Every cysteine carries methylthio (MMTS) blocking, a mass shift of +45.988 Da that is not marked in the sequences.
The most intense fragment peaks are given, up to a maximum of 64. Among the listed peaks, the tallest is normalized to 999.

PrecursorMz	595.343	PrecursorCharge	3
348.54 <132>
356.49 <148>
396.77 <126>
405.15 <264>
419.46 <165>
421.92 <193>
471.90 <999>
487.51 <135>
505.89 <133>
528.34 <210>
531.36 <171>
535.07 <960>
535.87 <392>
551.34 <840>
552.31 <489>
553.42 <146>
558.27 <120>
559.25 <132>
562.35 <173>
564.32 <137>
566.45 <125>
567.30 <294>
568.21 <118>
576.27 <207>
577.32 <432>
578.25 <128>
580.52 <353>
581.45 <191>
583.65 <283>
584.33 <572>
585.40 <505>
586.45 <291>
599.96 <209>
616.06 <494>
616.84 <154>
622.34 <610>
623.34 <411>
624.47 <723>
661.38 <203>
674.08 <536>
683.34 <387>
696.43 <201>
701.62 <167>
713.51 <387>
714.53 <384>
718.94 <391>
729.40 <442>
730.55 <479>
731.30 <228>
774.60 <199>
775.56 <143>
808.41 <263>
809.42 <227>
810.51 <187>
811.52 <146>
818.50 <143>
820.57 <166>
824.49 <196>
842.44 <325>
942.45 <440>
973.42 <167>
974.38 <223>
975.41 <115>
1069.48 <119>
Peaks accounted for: {"421.92": "b8++", "471.90": "y9++", "505.89": "b10++", "528.34": "y10++", "562.35": "b11++", "661.38": "y6", "683.34": "b13++", "718.94": "b14++", "729.40": "b7", "842.44": "b8", "942.45": "y9"}
Proposed sequence: ISSIQSIIPALELANSK [0.90]
Chemical formula: C79H138N20O26
Share of listed intensity explained: 20%
Backbone bonds with an ion: 6 of 16
Source protein: Heat shock protein 60 (BEMITA_LOCUS8461, A0A7S5HG04)
Taxon: Bemisia tabaci
Order not fixed by the main ion series: I1-I7, P9-A10, E12-L13, N15-K17

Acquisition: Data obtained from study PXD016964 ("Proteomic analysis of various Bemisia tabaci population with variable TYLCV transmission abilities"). Taxonomy: Bemisia tabaci. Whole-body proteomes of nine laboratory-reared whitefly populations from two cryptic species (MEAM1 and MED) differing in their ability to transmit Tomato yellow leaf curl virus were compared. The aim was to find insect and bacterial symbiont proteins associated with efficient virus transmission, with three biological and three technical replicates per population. Proteolysis was carried out with trypsin. MS instrument: LTQ Orbitrap Velos. MS2 resolution: low (0.5 m/z tolerance).